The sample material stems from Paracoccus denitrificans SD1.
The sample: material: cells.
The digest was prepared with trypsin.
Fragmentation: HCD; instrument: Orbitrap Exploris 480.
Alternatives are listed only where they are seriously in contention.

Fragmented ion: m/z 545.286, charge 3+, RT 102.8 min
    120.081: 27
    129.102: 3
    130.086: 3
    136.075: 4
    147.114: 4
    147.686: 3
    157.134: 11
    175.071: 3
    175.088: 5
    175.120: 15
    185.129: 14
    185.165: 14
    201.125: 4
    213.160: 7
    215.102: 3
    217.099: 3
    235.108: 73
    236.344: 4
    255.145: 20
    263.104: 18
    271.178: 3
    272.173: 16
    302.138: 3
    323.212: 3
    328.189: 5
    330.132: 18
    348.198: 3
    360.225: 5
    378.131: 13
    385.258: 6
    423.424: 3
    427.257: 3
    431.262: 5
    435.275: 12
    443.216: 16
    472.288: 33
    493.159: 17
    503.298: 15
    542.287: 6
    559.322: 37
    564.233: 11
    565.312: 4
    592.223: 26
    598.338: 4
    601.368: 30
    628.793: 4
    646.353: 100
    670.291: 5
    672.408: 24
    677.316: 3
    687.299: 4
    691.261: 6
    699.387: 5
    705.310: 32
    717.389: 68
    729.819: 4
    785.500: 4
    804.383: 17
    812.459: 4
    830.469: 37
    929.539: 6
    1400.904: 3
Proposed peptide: DFDDVLVLASSSLPR - secure
PTMs: none
Formula: C72H116N18O25
Calculated monoisotopic mass: 1632.8359 Da
Matched intensity: 81%
From protein: Zinc ribbon domain-containing protein (Pden_2947, A1B687)
Location: 248-262
Protein's organism: Paracoccus denitrificans
Precursor neutral mass: 1632.836 Da
Stretches of unproven order: D1-F2
Fragment assignments: F immonium = 120.081, internal LA-CO = 157.134, internal SS = 175.071, y(1) = 175.120, internal LA = 185.129, internal VL-CO = 185.165, internal SL = 201.125, internal VL = 213.160, internal DV = 215.102, a(2) = 235.108, y(2)-NH3 = 255.145, b(2) = 263.104, y(2) = 272.173, internal DVL = 328.189, internal DDV = 330.132, b(3) = 378.131, y(3) = 385.258, internal DVLV = 427.257, internal DDVL = 443.216, y(4) = 472.288, b(4) = 493.159, y(5)-NH3 = 542.287, y(5) = 559.322, a(5) = 564.233, b(5) = 592.223, y(6) = 646.353, a(6) = 677.316, b(6)-H2O = 687.299, y(7)-H2O = 699.387, b(6) = 705.310, y(7) = 717.389, b(7) = 804.383, y(8)-H2O = 812.459, y(8) = 830.469, y(9) = 929.539